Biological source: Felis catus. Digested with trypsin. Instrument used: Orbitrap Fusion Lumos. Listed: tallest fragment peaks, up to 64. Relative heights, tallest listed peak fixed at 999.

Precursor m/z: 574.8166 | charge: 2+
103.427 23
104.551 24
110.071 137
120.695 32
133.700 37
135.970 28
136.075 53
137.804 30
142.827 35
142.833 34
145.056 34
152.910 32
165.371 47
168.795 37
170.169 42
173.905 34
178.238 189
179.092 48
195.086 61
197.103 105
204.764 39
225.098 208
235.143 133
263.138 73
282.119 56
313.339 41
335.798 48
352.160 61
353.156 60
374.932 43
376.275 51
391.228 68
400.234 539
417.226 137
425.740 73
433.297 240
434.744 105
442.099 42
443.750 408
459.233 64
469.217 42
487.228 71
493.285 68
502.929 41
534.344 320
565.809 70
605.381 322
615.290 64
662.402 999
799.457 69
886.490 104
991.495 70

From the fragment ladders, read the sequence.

For precursor m/z 574.8166 and charge 2+: neutral mass 1147.619 Da.

Here is the y series, read from the C-terminus and starting from water plus a proton (19.018):
y1 376.275: +357.257 = K(+229.16)
y2 433.297: +57.022 = G
y3 534.344: +101.047 = T
y4 605.381: +71.037 = A
y5 662.402: +57.021 = G
y6 799.457: +137.055 = H
y7 886.490: +87.033 = S
Between the last y ion and the whole peptide (MH+): 262.14 = perhaps V + Y (order unknown)

For the b series, read from the N-terminus and start from a proton (1.007):
b2 263.138: +262.131 = perhaps V + Y (order unknown)
b4 487.228: +224.090 = perhaps H + S (order unknown)
b(n) 615.290: +128.062 = perhaps Q, or A + G (order unknown)
Beyond the last b ion, up to the whole peptide (MH+, less water): 515.33 = residues not identified by this step

These steps get as far as <262.131>SHGATGK[+229.1629], leaving the gaps open.

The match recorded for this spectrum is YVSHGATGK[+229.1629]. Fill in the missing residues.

262.131: YV, 262.132 by calculation
Calculated mass 1147.619 Da; observed 1147.619 Da.

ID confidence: very high
Peak annotations: 110.071: H immonium, 136.075: Y immonium, 195.086: int HG, 197.103: int SH-CO, 225.098: int SH, 235.143: a2, 263.138: b2, 282.119: int SHG, 353.156: int SHGA, 376.275: y1, 391.228: y6-H2O(2+), 400.234: y6(2+), 433.297: y2, 434.744: y7-H2O(2+), 443.750: y7(2+), 459.233: a4, 469.217: b4-H2O, 487.228: b4, 493.285: y8(2+), 534.344: y3, 565.809: parent-H2O(2+), 605.381: y4, 615.290: b6, 662.402: y5, 799.457: y6, 886.490: y7